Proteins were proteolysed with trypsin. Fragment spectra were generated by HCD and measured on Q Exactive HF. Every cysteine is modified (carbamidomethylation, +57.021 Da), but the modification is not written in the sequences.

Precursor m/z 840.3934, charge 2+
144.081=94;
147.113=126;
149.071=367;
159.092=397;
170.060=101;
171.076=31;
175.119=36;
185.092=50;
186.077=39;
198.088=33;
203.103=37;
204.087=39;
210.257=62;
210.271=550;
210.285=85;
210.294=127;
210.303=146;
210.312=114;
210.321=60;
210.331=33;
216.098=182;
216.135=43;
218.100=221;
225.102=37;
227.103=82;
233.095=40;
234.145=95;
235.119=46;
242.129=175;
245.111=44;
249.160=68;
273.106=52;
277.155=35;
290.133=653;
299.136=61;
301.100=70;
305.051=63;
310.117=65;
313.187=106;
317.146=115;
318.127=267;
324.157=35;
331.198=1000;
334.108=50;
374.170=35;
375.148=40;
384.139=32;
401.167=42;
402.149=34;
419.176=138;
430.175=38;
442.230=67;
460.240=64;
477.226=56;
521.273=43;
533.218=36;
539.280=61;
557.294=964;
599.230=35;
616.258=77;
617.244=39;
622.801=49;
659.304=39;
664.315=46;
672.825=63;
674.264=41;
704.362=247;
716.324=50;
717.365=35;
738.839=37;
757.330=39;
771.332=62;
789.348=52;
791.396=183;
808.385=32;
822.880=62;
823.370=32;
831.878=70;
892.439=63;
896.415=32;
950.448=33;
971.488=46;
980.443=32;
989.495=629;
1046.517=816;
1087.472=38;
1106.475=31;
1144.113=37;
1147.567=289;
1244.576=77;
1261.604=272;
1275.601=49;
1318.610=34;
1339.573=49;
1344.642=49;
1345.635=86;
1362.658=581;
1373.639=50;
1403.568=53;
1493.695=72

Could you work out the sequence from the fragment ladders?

Taking the precursor at m/z 840.3934 with its charge of 2+, we get a neutral mass of 1678.772 Da.

y-ion ladder, read starting at the C-terminus, from H2O plus a proton (19.018):
y1 147.113: +128.095 = K
y2 234.145: +87.032 = S
y3 331.198: +97.053 = P
y4 460.240: +129.042 = E
y5 557.294: +97.054 = P
y6 704.362: +147.068 = F
y7 791.396: +87.034 = S
y8 892.439: +101.043 = T
y9 989.495: +97.056 = P
y10 1046.517: +57.022 = G
y11 1147.567: +101.050 = T
y12 1261.604: +114.037 = N
y13 1362.658: +101.054 = T
y14 1493.695: +131.037 = M
From the last y ion to the intact peptide (MH+): 186.08 = W

b ladder as read from the N-terminus, with a proton (1.007) as the base:
b2 318.127: +317.120 = a gap that may be M + W (this step gives no order)
b3 419.176: +101.049 = T
b4 533.218: +114.042 = N

The spectrum is assigned to WMTNTGPTSFPEPSK, calculated mass 1678.766 Da.

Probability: 99%
Marked peaks: 147.11 y1+ | 234.15 y2+ | 331.20 y3+ | 460.24 y4+ | 557.29 y5+ | 704.36 y6+ | 791.40 y7+ | 892.44 y8+ | 989.50 y9+ | 1046.52 y10+ | 1147.57 y11+ | 1261.60 y12+ | 1362.66 y13+ | 1493.70 y14+ | 318.13 b2+ | 419.18 b3+ | 533.22 b4+ | 216.14 y2-H2O+ | 313.19 y3-H2O+ | 442.23 y4-H2O+ | 539.28 y5-H2O+ | 971.49 y9-H2O+ | 1244.58 y12-NH3+ | 1344.64 y13-H2O+ | 1345.64 y13-NH3+ | 672.83 y13-H2O++ | 738.84 y14-NH3++ | 401.17 b3-H2O+ | 616.26 b5-H2O+ | 617.24 b5-NH3+ | 674.26 b6-NH3+ | 290.13 a2+ | 831.88 prec-NH3++ | 185.09 int(PS) | 198.09 int(TN-H2O) | 216.10 int(TN) | 227.10 int(PE) | 233.10 int(MT) | 299.14 int(TNT-H2O) | 317.15 int(TNT) | 324.16 int(PEP) | 374.17 int(FPE) | 659.30 int(PTSFPE) | 159.09 immonium W